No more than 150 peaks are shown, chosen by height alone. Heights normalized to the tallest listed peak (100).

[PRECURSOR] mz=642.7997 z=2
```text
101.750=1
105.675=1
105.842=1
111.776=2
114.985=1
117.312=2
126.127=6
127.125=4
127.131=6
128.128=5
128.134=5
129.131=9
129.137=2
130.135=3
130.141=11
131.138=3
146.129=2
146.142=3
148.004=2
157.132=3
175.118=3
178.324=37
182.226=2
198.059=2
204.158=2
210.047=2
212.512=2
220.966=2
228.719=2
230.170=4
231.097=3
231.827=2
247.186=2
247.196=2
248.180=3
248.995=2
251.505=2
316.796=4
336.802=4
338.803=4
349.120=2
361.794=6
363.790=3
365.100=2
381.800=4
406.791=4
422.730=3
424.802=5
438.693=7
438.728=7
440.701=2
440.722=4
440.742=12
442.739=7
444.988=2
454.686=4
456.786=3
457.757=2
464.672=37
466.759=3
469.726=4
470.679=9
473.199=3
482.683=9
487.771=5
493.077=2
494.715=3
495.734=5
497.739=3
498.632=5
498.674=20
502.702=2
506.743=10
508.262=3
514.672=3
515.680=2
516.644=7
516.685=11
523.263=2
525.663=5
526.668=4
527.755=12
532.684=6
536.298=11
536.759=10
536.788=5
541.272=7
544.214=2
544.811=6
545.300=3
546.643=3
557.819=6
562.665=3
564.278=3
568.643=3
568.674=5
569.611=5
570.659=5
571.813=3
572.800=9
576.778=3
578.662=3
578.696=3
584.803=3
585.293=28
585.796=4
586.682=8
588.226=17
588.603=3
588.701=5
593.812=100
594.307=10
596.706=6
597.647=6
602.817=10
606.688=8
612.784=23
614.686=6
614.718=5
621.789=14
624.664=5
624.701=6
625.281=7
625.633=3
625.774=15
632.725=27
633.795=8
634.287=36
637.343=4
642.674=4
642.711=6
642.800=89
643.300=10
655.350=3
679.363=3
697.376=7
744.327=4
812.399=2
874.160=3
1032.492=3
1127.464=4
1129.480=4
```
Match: (+229.16)-Y(+79.97)DRPGRPD 0.25
Measured neutral mass: 1283.585 Da
Labelled peaks: reporter ion (126.127) | reporter ion (127.125) | reporter ion (127.131) | reporter ion (128.128) | reporter ion (128.134) | reporter ion (129.131) | reporter ion (129.137) | reporter ion (130.135) | reporter ion (130.141) | reporter ion (131.138) | intact tag (230.170) | y2 (231.097) | b5-H2O++ (440.701) | b1 (473.199) | y5-H2O (523.263) | b6++ (527.755) | y5 (541.272) | b2 (588.226) | prec-H3PO4++ (593.812) | prec-H2O++ (633.795) | prec-NH3++ (634.287) | prec++ (642.800) | prec++ M+1 (643.300) | y6-H2O (679.363) | y6 (697.376) | b3 (744.327) | y7 (812.399)

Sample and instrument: This sample is of Mus musculus origin. enzyme=trypsin. Instrument used: Orbitrap Fusion Lumos.